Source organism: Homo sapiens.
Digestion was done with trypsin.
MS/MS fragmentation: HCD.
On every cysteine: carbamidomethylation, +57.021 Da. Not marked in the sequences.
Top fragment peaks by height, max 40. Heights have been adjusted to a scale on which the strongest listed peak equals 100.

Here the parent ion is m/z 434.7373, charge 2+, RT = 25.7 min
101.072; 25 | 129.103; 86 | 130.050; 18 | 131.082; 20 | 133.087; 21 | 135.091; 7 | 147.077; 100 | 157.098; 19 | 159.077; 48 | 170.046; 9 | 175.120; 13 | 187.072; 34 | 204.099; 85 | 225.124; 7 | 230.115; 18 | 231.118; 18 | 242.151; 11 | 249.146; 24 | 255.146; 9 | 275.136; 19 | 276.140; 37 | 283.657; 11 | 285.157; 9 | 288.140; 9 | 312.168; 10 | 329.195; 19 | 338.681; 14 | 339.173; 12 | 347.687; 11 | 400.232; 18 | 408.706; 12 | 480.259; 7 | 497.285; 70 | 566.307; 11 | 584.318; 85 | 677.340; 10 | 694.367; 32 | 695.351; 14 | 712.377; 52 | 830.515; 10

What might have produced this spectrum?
{"[Carbamyl]-IQSPAGPR": "99%"}

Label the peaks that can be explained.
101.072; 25 [imm(Q)] | 129.103; 86 [a_1] | 130.050; 18 [none] | 131.082; 20 [none] | 133.087; 21 [none] | 135.091; 7 [none] | 147.077; 100 [none] | 157.098; 19 [b_1] | 159.077; 48 [none] | 170.046; 9 [none] | 175.120; 13 [y_1] | 187.072; 34 [none] | 204.099; 85 [none] | 225.124; 7 [none] | 230.115; 18 [none] | 231.118; 18 [none] | 242.151; 11 [none] | 249.146; 24 [y_5^2+] | 255.146; 9 [y_2-17] | 275.136; 19 [none] | 276.140; 37 [none] | 283.657; 11 [y_6-18^2+] | 285.157; 9 [b_2] | 288.140; 9 [none] | 312.168; 10 [y_3-17] | 329.195; 19 [y_3] | 338.681; 14 [none] | 339.173; 12 [none] | 347.687; 11 [y_7-18^2+] | 400.232; 18 [y_4] | 408.706; 12 [none] | 480.259; 7 [y_5-17] | 497.285; 70 [y_5] | 566.307; 11 [y_6-18] | 584.318; 85 [y_6] | 677.340; 10 [none] | 694.367; 32 [y_7-18] | 695.351; 14 [y_7-17] | 712.377; 52 [y_7] | 830.515; 10 [none]

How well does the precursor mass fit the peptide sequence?
Since the calculated m/z is 434.7354, the error works out to +4.4 ppm.

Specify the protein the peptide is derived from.
Catenin alpha-3 (CTNNA3, Q9UI47), residues 835 to 842.

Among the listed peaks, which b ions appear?
b1 and b2.

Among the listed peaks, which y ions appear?
y1, y3, y4, y5, y6 and y7.